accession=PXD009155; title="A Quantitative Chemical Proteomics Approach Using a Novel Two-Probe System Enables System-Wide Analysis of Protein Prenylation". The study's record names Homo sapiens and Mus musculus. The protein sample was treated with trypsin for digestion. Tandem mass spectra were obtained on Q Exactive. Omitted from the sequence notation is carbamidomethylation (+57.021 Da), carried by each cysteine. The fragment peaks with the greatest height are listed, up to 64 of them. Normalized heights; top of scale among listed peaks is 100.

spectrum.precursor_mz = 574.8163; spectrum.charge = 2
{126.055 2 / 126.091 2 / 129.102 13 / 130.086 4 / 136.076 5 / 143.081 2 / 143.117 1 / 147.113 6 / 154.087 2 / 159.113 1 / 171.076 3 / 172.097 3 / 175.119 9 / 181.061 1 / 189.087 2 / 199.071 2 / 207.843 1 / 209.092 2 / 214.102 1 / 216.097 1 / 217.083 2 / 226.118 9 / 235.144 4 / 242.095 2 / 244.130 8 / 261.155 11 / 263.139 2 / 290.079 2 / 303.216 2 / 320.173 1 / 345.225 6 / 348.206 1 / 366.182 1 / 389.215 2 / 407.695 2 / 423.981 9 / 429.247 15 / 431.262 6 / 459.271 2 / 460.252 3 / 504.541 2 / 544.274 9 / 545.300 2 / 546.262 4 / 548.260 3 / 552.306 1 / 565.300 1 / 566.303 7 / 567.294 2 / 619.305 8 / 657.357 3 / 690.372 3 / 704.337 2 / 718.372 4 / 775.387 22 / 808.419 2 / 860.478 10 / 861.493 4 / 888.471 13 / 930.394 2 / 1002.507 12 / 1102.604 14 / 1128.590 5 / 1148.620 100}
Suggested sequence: RYPMAVGLNK (confident)
Mods: none
Formula: C51H85N15O13S
Error: +0.7 ppm
Matched intensity: 60%
Backbone bonds with an ion: 7 of 9
Precursor neutral mass: 1147.618 Da
Specificity: one end was not made by the enzyme
Peak identities: 147.113 [y(1)+] | 261.155 [y(2)+] | 431.262 [y(4)+] | 320.173 [b(2)+] | 548.260 [b(4)+] | 619.305 [b(5)+] | 718.372 [b(6)+] | 775.387 [b(7)+] | 888.471 [b(8)+] | 1002.507 [b(9)+] | 129.102 [y(1)-H2O+] | 130.086 [y(1)-NH3+] | 244.130 [y(2)-NH3+] | 690.372 [a(6)+] | 860.478 [a(8)+] | 566.303 [precursor-NH3++] | 1148.620 [precursor+] | 136.076 [Imm-Y]